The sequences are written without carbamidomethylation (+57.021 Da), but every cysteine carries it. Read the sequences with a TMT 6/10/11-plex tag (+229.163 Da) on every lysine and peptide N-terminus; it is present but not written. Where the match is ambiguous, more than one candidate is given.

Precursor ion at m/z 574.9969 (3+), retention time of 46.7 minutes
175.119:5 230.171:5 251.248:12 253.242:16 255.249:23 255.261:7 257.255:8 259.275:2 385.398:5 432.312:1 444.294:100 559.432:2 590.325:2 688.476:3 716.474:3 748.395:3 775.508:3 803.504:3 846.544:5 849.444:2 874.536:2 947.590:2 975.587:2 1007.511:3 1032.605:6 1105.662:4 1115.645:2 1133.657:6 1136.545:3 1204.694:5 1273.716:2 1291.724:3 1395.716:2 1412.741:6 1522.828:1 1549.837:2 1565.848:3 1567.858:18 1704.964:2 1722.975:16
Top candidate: KESATGTASSGIR
Match probability: 0.99
Modified residues: only the fixed ones
Theoretical neutral mass: 1721.9678 Da
Precursor error: +0.6 ppm
Explained intensity: 30%
Protein match: Serotransferrin (A0A3Q2DRA0)
Taxon: Cyprinodon variegatus
Neutral mass: 1721.969 Da
Residues whose order the peaks leave open: S10-I12
What each peak is:
175.119 5 y1
230.171 5 cleaved tag
251.248 12 ?
253.242 16 ?
255.249 23 ?
255.261 7 ?
257.255 8 ?
259.275 2 ?
385.398 5 ?
432.312 1 ?
444.294 100 ?
559.432 2 a1
590.325 2 y6
688.476 3 a2
716.474 3 b2
748.395 3 y8
775.508 3 a3
803.504 3 b3
846.544 5 a4
849.444 2 y9
874.536 2 b4
947.590 2 a5
975.587 2 b5
1007.511 3 y11
1032.605 6 b6
1105.662 4 a7
1115.645 2 b7-18
1133.657 6 b7
1136.545 3 y12
1204.694 5 b8
1273.716 2 b9-18
1291.724 3 b9
1395.716 2 ?
1412.741 6 ?
1522.828 1 ?
1549.837 2 ?
1565.848 3 ?
1567.858 18 ?
1704.964 2 ?
1722.975 16 p

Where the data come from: The origin of the sample is Cyprinodon variegatus. Sample details: run type: fraction series; material: liver; sex: male; TMT mix: 5 ethinyl estradiol 100 ng/L pools and 5 solvent control (DMSO) pools; time: 7 days exposure. The digesting enzyme was trypsin. Analysis was carried out on LTQ Orbitrap Elite.